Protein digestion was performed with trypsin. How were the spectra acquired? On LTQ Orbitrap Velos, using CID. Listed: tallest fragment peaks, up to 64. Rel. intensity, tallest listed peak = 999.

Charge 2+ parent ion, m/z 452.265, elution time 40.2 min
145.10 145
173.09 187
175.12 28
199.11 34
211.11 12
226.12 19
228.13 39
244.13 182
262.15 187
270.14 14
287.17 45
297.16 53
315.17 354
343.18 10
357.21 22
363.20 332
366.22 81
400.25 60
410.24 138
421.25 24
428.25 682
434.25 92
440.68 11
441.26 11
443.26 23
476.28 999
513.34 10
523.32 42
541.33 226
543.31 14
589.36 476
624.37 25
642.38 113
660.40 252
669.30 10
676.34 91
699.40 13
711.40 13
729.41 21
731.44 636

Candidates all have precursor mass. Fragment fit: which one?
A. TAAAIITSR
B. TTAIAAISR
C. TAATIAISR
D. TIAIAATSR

Choose A, TAAAIITSR.

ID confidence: 0.99
Fragment assignments: y(4) (476.28), b(5) (428.25), y(7) (731.44), y(5) (589.36), b(4) (315.17), y(3) (363.20), y(6) (660.40), b(6) (541.33), y(2) (262.15), b(2) (173.09), b(3) (244.13), a(2) (145.10), b(5)-H2O (410.24), b(7) (642.38), y(7)²⁺ (366.22), a(5) (400.25), b(4)-H2O (297.16), a(4) (287.17), b(6)-H2O (523.32), y(1) (175.12), b(7)-H2O (624.37), prec-H2O²⁺ (443.26), b(8) (729.41), b(3)-H2O (226.12), b(8)-H2O (711.40), a(6) (513.34)